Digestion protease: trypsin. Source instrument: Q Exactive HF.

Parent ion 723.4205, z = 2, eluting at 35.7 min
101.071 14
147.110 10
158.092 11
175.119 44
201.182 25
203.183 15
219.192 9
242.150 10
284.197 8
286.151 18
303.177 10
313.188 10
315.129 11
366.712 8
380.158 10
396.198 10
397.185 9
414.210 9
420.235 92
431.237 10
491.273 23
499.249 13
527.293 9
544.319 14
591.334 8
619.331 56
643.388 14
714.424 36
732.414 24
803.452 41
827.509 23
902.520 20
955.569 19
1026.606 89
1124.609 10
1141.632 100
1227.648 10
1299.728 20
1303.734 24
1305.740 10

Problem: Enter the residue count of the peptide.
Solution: Number of residues: 10.

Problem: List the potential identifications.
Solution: (itraq8)-DAQIAVLQQR
Probability correct: 99%

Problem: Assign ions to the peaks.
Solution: 101.071 imm. Q | 158.092 y1-NH3 | 175.119 y1 | 242.150 int. QI | 284.197 int. IAV | 286.151 y2-NH3 | 303.177 y2 | 313.188 int. AQI | 414.210 y3-NH3 | 420.235 b1 | 431.237 y3 | 491.273 b2 | 527.293 y4-NH3 | 544.319 y4 | 591.334 a3 | 619.331 b3 | 643.388 y5 | 714.424 y6 | 732.414 b4 | 803.452 b5 | 827.509 y7 | 902.520 b6 | 955.569 y8 | 1026.606 y9

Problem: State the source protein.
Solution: Nuclear mitotic apparatus protein 1 (NUMA1, A0A452DV52), residues 247 to 256; it is shared, with other genes numbering 6.